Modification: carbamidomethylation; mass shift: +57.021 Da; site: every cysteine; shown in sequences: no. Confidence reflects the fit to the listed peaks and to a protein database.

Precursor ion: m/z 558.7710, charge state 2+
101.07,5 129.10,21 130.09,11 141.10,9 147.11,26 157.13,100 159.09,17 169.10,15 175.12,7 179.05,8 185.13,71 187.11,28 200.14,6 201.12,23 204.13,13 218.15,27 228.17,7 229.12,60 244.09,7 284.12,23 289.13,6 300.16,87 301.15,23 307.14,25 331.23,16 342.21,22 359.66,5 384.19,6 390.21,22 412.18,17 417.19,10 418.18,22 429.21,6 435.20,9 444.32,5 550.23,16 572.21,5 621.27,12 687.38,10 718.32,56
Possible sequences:
1) ALDVPADQCK, probability 0.99
PTMs: only the fixed ones
Elemental formula: C46H77N13O17S
Mass error: -0.6 ppm
Explained intensity: 74%
Cleavages seen: 8 of 9
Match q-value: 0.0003
Protein: Bent, isoform F (bt, D1YSG0)
Species: Drosophila melanogaster
What each peak is: 147.11: y1 | 307.14: y2 | 435.20: y3 | 550.23: y4 | 621.27: y5 | 718.32: y6 | 359.66: y6^2 | 185.13: b2 | 300.16: b3 | 129.10: y1-H2O | 130.09: y1-NH3 | 289.13: y2-H2O | 417.19: y3-H2O | 418.18: y3-NH3 | 157.13: a2 | 141.10: int PA-CO | 169.10: int PA | 201.12: int LD-CO | 229.12: int LD | 244.09: int DQ | 284.12: int PAD | 412.18: int PADQ | 572.21: int PADQC | 101.07: immonium Q

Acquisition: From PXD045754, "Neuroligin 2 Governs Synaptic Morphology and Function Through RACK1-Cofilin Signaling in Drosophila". Sampled organism(s): Drosophila melanogaster. Sample conditions: extract: affinity pull-down. The proteins were cleaved with trypsin. Peptides were fragmented with HCD and the spectra were recorded on Q Exactive.